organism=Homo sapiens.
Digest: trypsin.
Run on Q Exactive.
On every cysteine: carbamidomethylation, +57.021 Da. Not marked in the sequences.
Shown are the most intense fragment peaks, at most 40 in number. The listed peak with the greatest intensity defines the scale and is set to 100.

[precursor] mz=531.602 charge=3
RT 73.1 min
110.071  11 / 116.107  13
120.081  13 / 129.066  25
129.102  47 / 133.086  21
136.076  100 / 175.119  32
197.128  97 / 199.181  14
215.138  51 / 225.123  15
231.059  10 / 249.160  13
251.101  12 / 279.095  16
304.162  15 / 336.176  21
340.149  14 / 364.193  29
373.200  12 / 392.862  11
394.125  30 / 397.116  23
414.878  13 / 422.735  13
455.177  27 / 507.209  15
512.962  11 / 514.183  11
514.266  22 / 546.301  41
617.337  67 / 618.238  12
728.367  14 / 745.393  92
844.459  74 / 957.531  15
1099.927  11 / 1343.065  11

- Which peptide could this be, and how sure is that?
  EIDDYIVQAK(+114.04)ER (prob. 99%)

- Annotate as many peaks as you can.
  136.076  imm(Y)
175.119  y1
215.138  a2
225.123  b2-H2O
231.059  int. DD
251.101  int. DY-CO
279.095  int. DY
304.162  y2
340.149  b3-H2O
364.193  y5-H2O(2+)
373.200  y5(2+)
394.125  int. DDY
422.735  y6(2+)
455.177  b4-H2O
507.209  int. IDDY
546.301  y3
617.337  y4
618.238  b5-H2O
728.367  y5-NH3
745.393  y5
844.459  y6
957.531  y7

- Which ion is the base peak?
  m/z 136.076 is imm(Y): the immonium ion of tyrosine.